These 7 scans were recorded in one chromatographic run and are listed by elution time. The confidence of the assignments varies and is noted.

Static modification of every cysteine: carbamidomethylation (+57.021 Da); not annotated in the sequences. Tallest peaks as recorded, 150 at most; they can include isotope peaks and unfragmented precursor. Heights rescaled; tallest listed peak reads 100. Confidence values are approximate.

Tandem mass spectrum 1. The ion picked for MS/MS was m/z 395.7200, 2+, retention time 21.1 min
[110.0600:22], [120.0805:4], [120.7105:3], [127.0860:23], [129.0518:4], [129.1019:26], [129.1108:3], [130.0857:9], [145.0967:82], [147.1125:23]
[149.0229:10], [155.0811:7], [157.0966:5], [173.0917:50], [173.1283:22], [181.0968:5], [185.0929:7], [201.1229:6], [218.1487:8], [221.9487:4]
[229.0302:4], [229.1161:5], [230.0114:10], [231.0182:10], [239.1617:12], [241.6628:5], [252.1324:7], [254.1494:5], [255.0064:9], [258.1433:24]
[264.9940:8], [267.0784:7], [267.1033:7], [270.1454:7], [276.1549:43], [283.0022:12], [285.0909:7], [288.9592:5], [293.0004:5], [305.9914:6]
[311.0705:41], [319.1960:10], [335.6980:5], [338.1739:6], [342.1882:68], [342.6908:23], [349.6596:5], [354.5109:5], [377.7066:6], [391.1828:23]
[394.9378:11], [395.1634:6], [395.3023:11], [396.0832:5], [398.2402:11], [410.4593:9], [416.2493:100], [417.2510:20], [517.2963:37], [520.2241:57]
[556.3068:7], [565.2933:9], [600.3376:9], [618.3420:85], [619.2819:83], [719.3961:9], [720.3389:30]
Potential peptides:
  ATTTPTAK (near certain, 99%)
Elemental formula: C33H59N9O13
Precursor mass error: +2.8 ppm
Protein match: Protein Smaug homolog 2 (SAMD4B, Q5PRF9)
Position in protein: 404-411
Explained peaks:
* 129.1019 = y1-H2O
* 130.0857 = y1-NH3
* 145.0967 = a2
* 147.1125 = y1
* 155.0811 = b2-H2O
* 173.0917 = b2
* 201.1229 = y2-NH3
* 218.1487 = y2
* 252.1324 = int PTA-H2O
* 270.1454 = int PTA
* 319.1960 = y3
* 398.2402 = y4-H2O
* 416.2493 = y4
* 417.2510 = y4 13C
* 517.2963 = y5
* 600.3376 = y6-H2O
* 618.3420 = y6
* 719.3961 = y7

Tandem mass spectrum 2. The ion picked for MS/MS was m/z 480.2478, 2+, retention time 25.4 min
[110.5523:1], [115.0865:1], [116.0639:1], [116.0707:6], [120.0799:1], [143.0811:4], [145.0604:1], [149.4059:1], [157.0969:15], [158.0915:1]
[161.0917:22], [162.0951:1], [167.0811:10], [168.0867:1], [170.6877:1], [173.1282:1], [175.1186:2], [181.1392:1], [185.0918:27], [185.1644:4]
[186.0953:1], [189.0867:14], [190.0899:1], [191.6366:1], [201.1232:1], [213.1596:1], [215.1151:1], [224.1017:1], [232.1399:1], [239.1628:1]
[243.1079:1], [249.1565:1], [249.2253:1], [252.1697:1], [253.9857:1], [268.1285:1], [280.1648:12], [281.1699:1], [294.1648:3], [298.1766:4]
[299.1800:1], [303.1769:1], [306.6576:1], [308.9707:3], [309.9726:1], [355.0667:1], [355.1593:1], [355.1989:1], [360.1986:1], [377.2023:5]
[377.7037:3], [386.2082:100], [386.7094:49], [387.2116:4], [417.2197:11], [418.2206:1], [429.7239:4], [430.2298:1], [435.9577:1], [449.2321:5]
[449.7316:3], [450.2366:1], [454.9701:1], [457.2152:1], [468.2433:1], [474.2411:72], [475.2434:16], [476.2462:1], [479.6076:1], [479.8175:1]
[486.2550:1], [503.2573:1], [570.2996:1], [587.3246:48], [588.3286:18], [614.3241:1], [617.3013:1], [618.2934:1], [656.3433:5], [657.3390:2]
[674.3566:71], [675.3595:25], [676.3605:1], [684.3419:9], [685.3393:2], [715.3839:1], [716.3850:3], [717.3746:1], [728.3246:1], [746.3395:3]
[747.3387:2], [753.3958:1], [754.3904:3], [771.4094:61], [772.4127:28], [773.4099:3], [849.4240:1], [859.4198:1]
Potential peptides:
  TSPSLGGQGR (near certain, 99%)
Elemental formula: C38H66N14O15
Precursor mass error: -2.2 ppm
Protein match: Protein Smaug homolog 2 (SAMD4B, Q5PRF9)
Position in protein: 606-615
Explained peaks:
* 157.0969 = int SP-CO
* 158.0915 = y1-NH3
* 161.0917 = a2
* 162.0951 = a2 13C
* 167.0811 = int SP-H2O
* 168.0867 = int SP-H2O 13C
* 173.1282 = int SL-CO
* 175.1186 = y1
* 185.0918 = int SP
* 186.0953 = int SP 13C
* 189.0867 = b2
* 190.0899 = b2 13C
* 201.1232 = int SL
* 215.1151 = y2-NH3
* 232.1399 = y2
* 243.1079 = int GGQ
* 268.1285 = b3-H2O
* 280.1648 = int PSL-H2O
* 281.1699 = int PSL-H2O 13C
* 294.1648 = y6 2+
* 298.1766 = int PSL
* 299.1800 = int PSL 13C
* 355.1593 = b4-H2O
* 355.1989 = int PSLG
* 360.1986 = y3
* 377.2023 = y8-H2O 2+
* 377.7037 = y8-H2O 2+ 13C
* 386.2082 = y8 2+
* 386.7094 = y8 2+ 13C
* 387.2116 = y8 2+ 13C2
* 417.2197 = y4
* 418.2206 = y4 13C
* 429.7239 = y9 2+
* 430.2298 = y9 2+ 13C
* 457.2152 = y5-NH3
* 468.2433 = b5-H2O
* 474.2411 = y5
* 475.2434 = y5 13C
* 476.2462 = y5 13C2
* 486.2550 = b5
* 570.2996 = y6-NH3
* 587.3246 = y6
* 588.3286 = y6 13C
* 656.3433 = y7-H2O
* 674.3566 = y7
* 675.3595 = y7 13C
* 676.3605 = y7 13C2
* 753.3958 = y8-H2O
* 771.4094 = y8
* 772.4127 = y8 13C
* 773.4099 = y8 13C2

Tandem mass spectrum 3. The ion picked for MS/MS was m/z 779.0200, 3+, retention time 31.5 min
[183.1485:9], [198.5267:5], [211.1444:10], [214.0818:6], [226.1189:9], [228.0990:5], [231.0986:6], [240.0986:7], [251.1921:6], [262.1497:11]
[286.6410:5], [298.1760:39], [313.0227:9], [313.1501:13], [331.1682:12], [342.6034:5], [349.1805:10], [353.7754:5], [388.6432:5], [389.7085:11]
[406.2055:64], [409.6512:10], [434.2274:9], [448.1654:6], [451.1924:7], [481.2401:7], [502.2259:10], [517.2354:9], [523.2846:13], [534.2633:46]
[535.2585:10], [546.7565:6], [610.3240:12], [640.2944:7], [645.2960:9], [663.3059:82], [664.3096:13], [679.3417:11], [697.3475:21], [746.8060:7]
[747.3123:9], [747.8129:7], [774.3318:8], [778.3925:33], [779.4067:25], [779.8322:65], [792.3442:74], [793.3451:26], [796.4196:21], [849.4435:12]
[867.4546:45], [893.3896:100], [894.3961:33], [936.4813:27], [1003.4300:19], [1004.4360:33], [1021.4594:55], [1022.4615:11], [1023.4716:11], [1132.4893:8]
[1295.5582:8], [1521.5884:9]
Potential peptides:
  PLSPQSSVASSGSEQTEEQGSSR (very likely, 90%)
Elemental formula: C92H151N29O42
Precursor mass error: -8.1 ppm
Protein match: Protein Smaug homolog 2 (SAMD4B, Q5PRF9)
Position in protein: 269-291
Explained peaks:
* 183.1485 = a2
* 211.1444 = b2
* 226.1189 = int PQ
* 231.0986 = int TE
* 262.1497 = y2
* 298.1760 = b3
* 313.1501 = int SPQ
* 331.1682 = y3-H2O
* 349.1805 = y3
* 406.2055 = y4
* 502.2259 = y9-H2O 2+
* 517.2354 = y5-NH3
* 523.2846 = b5
* 534.2633 = y5
* 610.3240 = b6
* 645.2960 = y6-H2O
* 663.3059 = y6
* 664.3096 = y6 13C
* 679.3417 = b7-H2O
* 697.3475 = b7
* 774.3318 = y7-H2O
* 792.3442 = y7
* 793.3451 = y7 13C
* 796.4196 = b8
* 849.4435 = b9-H2O
* 867.4546 = b9
* 893.3896 = y8
* 894.3961 = y8 13C
* 936.4813 = b10-H2O
* 1003.4300 = y9-H2O
* 1004.4360 = y9-NH3
* 1021.4594 = y9
* 1022.4615 = y9 13C
* 1023.4716 = y9 13C2
* 1132.4893 = y10-H2O

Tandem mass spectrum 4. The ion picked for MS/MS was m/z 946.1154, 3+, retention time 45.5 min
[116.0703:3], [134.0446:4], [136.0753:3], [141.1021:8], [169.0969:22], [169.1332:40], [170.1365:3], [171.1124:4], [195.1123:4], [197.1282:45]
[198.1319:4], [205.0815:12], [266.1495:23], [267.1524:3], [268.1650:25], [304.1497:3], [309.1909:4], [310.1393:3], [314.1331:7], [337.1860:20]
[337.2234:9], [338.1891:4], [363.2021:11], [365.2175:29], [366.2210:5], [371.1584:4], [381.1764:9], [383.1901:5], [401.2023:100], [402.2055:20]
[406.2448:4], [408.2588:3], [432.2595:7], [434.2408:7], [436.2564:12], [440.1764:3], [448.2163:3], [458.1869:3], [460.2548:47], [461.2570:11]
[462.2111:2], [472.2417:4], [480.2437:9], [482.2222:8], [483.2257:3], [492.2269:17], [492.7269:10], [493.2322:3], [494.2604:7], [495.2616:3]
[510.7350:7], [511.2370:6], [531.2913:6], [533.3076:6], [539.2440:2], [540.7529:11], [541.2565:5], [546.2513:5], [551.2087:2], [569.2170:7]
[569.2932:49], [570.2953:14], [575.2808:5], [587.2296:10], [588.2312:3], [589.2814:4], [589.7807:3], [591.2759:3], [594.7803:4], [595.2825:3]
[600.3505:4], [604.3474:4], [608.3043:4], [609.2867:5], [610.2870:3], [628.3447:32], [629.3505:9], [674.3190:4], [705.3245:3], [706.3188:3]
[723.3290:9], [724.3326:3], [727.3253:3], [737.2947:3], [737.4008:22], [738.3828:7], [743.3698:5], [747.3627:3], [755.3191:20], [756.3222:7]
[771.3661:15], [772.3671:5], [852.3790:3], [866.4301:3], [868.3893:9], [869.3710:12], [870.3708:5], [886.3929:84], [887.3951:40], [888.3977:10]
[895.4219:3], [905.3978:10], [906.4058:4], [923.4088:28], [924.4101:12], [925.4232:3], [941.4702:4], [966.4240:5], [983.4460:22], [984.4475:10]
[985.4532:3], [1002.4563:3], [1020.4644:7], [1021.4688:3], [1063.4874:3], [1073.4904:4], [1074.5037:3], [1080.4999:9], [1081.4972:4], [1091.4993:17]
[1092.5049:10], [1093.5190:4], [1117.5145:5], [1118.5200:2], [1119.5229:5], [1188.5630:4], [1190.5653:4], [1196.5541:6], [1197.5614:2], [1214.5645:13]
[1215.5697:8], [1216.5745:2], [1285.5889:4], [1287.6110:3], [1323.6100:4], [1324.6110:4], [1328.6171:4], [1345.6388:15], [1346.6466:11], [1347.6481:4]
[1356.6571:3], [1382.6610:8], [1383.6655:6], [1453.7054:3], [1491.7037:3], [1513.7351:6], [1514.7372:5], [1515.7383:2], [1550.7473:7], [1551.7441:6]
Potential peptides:
  DPPAVENYPPPPAPAPTDGSEPAPAPVAD (near certain, 99%)
Elemental formula: C127H186N30O44
Precursor mass error: +0.2 ppm
Protein match: Protein Smaug homolog 2 (SAMD4B, Q5PRF9)
Position in protein: 440-468
Explained peaks:
* 134.0446 = y1
* 136.0753 = imm Y
* 205.0815 = y2
* 266.1495 = int PPA
* 267.1524 = int PPA 13C
* 268.1650 = int PAV
* 304.1497 = y3
* 310.1393 = b3
* 314.1331 = int PTD
* 337.1860 = int PAPA
* 338.1891 = int PAPA 13C
* 363.2021 = int PPPA
* 365.2175 = int PPAV
* 366.2210 = int PPAV 13C
* 371.1584 = int PTDG
* 381.1764 = b4
* 383.1901 = y4-H2O
* 401.2023 = y4
* 402.2055 = y4 13C
* 434.2408 = int PPAPA
* 436.2564 = int PAPVA
* 458.1869 = int PTDGS
* 460.2548 = int PPPPA
* 461.2570 = int PPPPA 13C
* 472.2417 = y5
* 480.2437 = b5
* 482.2222 = int PAPTD
* 483.2257 = int PAPTD 13C
* 494.2604 = int PPAVE
* 495.2616 = int PPAVE 13C
* 531.2913 = int PPPAPA
* 533.3076 = int PAPAPV
* 539.2440 = int PAPTDG
* 569.2932 = y6
* 570.2953 = y6 13C
* 587.2296 = int PTDGSE
* 588.2312 = int PTDGSE 13C
* 591.2759 = b6-H2O
* 608.3043 = int PPAVEN
* 609.2867 = b6
* 610.2870 = b6 13C
* 705.3245 = b7-H2O
* 723.3290 = b7
* 724.3326 = b7 13C
* 866.4301 = y9
* 868.3893 = b8-H2O
* 869.3710 = b8-NH3
* 870.3708 = b8-NH3 13C
* 886.3929 = b8
* 887.3951 = b8 13C
* 888.3977 = b8 13C2
* 966.4240 = b9-NH3
* 983.4460 = b9
* 984.4475 = b9 13C
* 985.4532 = b9 13C2
* 1080.4999 = b10
* 1081.4972 = b10 13C
* 1323.6100 = y14
* 1324.6110 = y14 13C
* 1328.6171 = b13-NH3
* 1345.6388 = b13
* 1346.6466 = b13 13C
* 1347.6481 = b13 13C2
* 1491.7037 = y16
* 1513.7351 = b15
* 1514.7372 = b15 13C
* 1515.7383 = b15 13C2

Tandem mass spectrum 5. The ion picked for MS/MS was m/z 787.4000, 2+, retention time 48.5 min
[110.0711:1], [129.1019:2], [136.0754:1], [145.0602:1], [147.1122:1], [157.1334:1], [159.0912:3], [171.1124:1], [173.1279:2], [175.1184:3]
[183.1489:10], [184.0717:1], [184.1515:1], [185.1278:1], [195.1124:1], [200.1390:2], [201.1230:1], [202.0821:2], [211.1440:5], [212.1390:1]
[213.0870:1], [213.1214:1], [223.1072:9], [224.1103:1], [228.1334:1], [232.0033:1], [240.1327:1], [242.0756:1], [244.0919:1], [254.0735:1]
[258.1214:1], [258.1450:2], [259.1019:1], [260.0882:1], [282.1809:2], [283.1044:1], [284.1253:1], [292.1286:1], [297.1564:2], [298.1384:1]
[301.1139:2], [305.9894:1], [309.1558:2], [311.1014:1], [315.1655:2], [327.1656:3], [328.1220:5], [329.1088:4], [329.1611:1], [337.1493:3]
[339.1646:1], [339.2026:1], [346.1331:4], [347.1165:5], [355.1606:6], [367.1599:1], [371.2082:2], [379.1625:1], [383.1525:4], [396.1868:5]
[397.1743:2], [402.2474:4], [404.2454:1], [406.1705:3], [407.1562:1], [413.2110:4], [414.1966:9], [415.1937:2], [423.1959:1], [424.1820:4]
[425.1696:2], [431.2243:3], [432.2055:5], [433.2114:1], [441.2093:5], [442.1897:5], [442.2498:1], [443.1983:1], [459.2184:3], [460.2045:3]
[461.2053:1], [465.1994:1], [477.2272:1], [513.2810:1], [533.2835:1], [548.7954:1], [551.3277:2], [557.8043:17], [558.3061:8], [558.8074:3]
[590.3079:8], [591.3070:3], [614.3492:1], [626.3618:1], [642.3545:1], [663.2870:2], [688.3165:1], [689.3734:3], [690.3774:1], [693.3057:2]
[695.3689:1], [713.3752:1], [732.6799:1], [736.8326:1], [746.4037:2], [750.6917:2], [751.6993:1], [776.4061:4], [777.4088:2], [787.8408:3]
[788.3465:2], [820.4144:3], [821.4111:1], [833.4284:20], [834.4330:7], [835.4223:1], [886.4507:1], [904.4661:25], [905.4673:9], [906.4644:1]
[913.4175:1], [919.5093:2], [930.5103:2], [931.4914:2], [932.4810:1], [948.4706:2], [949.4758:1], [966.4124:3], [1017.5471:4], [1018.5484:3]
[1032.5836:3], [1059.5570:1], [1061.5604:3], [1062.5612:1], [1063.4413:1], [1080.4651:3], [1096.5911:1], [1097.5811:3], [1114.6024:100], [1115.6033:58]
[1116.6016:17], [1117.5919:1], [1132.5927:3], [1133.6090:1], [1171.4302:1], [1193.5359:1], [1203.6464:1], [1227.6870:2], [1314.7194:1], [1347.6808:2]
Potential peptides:
  GSN(deam)SLPIAGSVGMGVAR (likely, 75%)
  GSNSLPIAGSVGMGVAR via the M+1 peak (long shot, 25%)
A deamidated peptide is hard to tell from a heavier isotope of the unmodified one.
Protein match: Protein Smaug homolog 2 (SAMD4B, Q5PRF9)
Position in protein: 554-570
Explained peaks for the leading candidate:
* 145.0602 = b2
* 157.1334 = int IA-CO
* 171.1124 = int VA
* 173.1279 = int SL-CO
* 175.1184 = y1
* 183.1489 = int LP-CO
* 184.1515 = int LP-CO 13C
* 185.1278 = int IA
* 201.1230 = int SL
* 211.1440 = int LP
* 228.1334 = int GVA
* 242.0756 = b3-H2O
* 260.0882 = b3
* 282.1809 = int PIA
* 315.1655 = int AGSV
* 329.1088 = b4-H2O
* 339.2026 = int PIAG
* 347.1165 = b4
* 402.2474 = y4
* 432.2055 = a5
* 433.2114 = a5 13C
* 442.1897 = b5-H2O
* 460.2045 = b5
* 461.2053 = b5 13C
* 533.2835 = y5
* 548.7954 = y12-H2O 2+
* 557.8043 = y12 2+
* 558.3061 = y12 2+ 13C
* 558.8074 = y12 2+ 13C2
* 590.3079 = y6
* 591.3070 = y6 13C
* 614.3492 = y13 2+
* 689.3734 = y7
* 690.3774 = y7 13C
* 776.4061 = y8
* 777.4088 = y8 13C
* 833.4284 = y9
* 834.4330 = y9 13C
* 886.4507 = y10-H2O
* 904.4661 = y10
* 905.4673 = y10 13C
* 906.4644 = y10 13C2
* 1017.5471 = y11
* 1018.5484 = y11 13C
* 1096.5911 = y12-H2O
* 1097.5811 = y12-NH3
* 1114.6024 = y12
* 1115.6033 = y12 13C
* 1116.6016 = y12 13C2
* 1227.6870 = y13
* 1314.7194 = y14

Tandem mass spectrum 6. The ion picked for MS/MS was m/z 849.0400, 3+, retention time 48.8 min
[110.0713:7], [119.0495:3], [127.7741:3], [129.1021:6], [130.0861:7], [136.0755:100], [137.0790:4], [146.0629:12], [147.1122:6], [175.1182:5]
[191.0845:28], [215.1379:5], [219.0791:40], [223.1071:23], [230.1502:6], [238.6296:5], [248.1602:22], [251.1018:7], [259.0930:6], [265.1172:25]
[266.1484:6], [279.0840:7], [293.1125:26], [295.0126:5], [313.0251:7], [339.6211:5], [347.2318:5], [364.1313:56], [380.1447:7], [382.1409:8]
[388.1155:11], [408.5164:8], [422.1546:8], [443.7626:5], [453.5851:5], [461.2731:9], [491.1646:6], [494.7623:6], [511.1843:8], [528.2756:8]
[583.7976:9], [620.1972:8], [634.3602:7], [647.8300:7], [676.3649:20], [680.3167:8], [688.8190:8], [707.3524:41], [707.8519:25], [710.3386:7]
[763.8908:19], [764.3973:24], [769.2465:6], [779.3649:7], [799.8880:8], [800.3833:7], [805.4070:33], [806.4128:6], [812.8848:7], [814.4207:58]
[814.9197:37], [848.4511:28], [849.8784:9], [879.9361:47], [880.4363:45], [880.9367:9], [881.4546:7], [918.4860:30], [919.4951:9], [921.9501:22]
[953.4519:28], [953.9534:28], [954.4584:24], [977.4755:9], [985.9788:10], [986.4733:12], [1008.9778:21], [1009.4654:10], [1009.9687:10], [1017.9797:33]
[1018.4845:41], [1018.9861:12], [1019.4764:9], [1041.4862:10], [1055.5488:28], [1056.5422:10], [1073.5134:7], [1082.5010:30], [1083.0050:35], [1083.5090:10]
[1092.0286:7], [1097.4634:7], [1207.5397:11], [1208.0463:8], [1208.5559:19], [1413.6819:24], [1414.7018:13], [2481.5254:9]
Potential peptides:
  MSYEEM(ox)MTLTEQHLESQNVTK (very likely, 85%)
Elemental formula: C105H169N27O40S3
Precursor mass error: -7.9 ppm
Protein match: Protein Smaug homolog 2 (SAMD4B, Q5PRF9)
Position in protein: 323-343
Explained peaks:
* 110.0713 = imm H
* 129.1021 = y1-H2O
* 130.0861 = y1-NH3
* 136.0755 = imm Y
* 137.0790 = imm Y 13C
* 147.1122 = y1
* 191.0845 = a2
* 215.1379 = int TL
* 219.0791 = b2
* 223.1071 = int SY-CO
* 230.1502 = y2-H2O
* 248.1602 = y2
* 251.1018 = int SY
* 259.0930 = int EE
* 265.1172 = int YE-CO
* 279.0840 = int M(ox)M
* 293.1125 = int YE
* 347.2318 = y3
* 364.1313 = b3-H2O
* 380.1447 = int SYE
* 382.1409 = b3
* 422.1546 = int YEE
* 461.2731 = y4
* 511.1843 = b4
* 528.2756 = y9 2+
* 583.7976 = y10-NH3 2+
* 647.8300 = y11-H2O 2+
* 676.3649 = y6
* 707.3524 = y12 2+
* 707.8519 = y12 2+ 13C
* 763.8908 = y13 2+
* 764.3973 = y13 2+ 13C
* 769.2465 = b6-H2O
* 805.4070 = y7
* 806.4128 = y7 13C
* 814.4207 = y14 2+
* 814.9197 = y14 2+ 13C
* 879.9361 = y15 2+
* 880.4363 = y15 2+ 13C
* 880.9367 = y15 2+ 13C2
* 918.4860 = y8
* 919.4951 = y8 13C
* 953.4519 = y16 2+
* 953.9534 = y16 2+ 13C
* 954.4584 = y16 2+ 13C2
* 985.9788 = y17-CH4SO 2+
* 986.4733 = y17-CH4SO 2+ 13C
* 1008.9778 = y17-H2O 2+
* 1009.4654 = y17-NH3 2+
* 1009.9687 = y17-NH3 2+ 13C
* 1017.9797 = y17 2+
* 1018.4845 = y17 2+ 13C
* 1018.9861 = y17 2+ 13C2
* 1055.5488 = y9
* 1082.5010 = y18 2+
* 1083.0050 = y18 2+ 13C
* 1083.5090 = y18 2+ 13C2
* 1207.5397 = y20 2+
* 1208.0463 = y20 2+ 13C
* 1208.5559 = y20 2+ 13C2
* 1413.6819 = y12

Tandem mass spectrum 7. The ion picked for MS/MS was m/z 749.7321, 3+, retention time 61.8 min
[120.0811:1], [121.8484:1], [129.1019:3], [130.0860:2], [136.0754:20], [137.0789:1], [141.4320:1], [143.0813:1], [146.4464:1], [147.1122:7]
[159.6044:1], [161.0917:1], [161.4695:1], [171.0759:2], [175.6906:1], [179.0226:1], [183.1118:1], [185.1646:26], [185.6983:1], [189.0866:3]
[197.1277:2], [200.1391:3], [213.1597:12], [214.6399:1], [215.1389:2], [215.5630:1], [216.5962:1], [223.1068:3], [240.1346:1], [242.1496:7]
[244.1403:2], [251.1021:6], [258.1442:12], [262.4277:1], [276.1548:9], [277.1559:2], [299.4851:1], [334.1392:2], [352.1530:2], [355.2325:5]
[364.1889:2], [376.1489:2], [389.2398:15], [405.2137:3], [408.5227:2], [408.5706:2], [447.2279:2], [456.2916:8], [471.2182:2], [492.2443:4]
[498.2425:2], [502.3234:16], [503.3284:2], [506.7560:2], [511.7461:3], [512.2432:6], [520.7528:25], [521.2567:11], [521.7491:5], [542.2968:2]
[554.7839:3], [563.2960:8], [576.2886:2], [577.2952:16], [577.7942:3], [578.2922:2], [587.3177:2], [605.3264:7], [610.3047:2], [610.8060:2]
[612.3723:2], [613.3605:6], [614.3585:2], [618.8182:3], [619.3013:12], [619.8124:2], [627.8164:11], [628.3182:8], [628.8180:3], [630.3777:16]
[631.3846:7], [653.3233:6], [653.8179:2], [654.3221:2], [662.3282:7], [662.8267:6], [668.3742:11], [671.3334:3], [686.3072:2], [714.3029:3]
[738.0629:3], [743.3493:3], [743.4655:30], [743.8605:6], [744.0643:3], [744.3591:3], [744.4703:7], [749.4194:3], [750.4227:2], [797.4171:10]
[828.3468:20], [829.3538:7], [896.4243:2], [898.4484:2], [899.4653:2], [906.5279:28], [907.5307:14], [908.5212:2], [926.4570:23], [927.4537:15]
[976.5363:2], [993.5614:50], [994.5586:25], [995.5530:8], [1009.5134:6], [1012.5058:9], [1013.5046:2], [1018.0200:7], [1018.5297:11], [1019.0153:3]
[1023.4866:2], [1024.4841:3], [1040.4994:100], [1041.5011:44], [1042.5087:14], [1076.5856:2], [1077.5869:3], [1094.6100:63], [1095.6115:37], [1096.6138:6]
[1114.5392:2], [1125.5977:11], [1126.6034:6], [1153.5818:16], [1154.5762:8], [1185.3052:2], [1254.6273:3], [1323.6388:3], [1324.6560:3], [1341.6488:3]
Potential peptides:
  LVSRPDEENITSYLQLIEK (near certain, 99%)
Elemental formula: C99H163N25O34
Precursor mass error: -2.2 ppm
Protein match: Protein Smaug homolog 2 (SAMD4B, Q5PRF9)
Position in protein: 487-505
Explained peaks:
* 129.1019 = y1-H2O
* 130.0860 = y1-NH3
* 136.0754 = imm Y
* 137.0789 = imm Y 13C
* 147.1122 = y1
* 161.0917 = int TS-CO
* 171.0759 = int TS-H2O
* 185.1646 = a2
* 189.0866 = int TS
* 197.1277 = int IT-H2O
* 213.1597 = b2
* 215.1389 = int IT
* 223.1068 = int SY-CO
* 242.1496 = int LQ
* 244.1403 = int SR
* 251.1021 = int SY
* 258.1442 = y2-H2O
* 276.1548 = y2
* 277.1559 = int YL
* 355.2325 = int LQL
* 364.1889 = int SYL
* 389.2398 = y3
* 405.2137 = int YLQ
* 456.2916 = b4
* 492.2443 = int SYLQ
* 502.3234 = y4
* 503.3284 = y4 13C
* 511.7461 = b9-H2O 2+
* 512.2432 = b9-NH3 2+
* 520.7528 = b9 2+
* 521.2567 = b9 2+ 13C
* 577.2952 = b10 2+
* 577.7942 = b10 2+ 13C
* 578.2922 = b10 2+ 13C2
* 612.3723 = y5-H2O
* 613.3605 = y5-NH3
* 614.3585 = y5-NH3 13C
* 618.8182 = b11-H2O 2+
* 619.3013 = b11-NH3 2+
* 627.8164 = b11 2+
* 628.3182 = b11 2+ 13C
* 628.8180 = b11 2+ 13C2
* 630.3777 = y5
* 631.3846 = y5 13C
* 662.3282 = b12-H2O 2+
* 662.8267 = b12-H2O 2+ 13C
* 668.3742 = b6
* 671.3334 = b12 2+
* 743.4655 = y6
* 743.8605 = b13-H2O 2+
* 744.0643 = prec-NH3 3+
* 744.3591 = b13-H2O 2+ 13C
* 797.4171 = b7
* 906.5279 = y7
* 907.5307 = y7 13C
* 926.4570 = b8
* 927.4537 = b8 13C
* 976.5363 = y8-NH3
* 993.5614 = y8
* 994.5586 = y8 13C
* 995.5530 = y8 13C2
* 1009.5134 = y17-NH3 2+
* 1012.5058 = a9
* 1013.5046 = a9 13C
* 1018.0200 = y17 2+
* 1018.5297 = y17 2+ 13C
* 1040.4994 = b9
* 1041.5011 = b9 13C
* 1042.5087 = b9 13C2
* 1077.5869 = y9-NH3
* 1094.6100 = y9
* 1095.6115 = y9 13C
* 1096.6138 = y9 13C2
* 1153.5818 = b10
* 1154.5762 = b10 13C
* 1254.6273 = b11

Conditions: Origin (species): Homo sapiens. The experiment used HCD for fragmentation.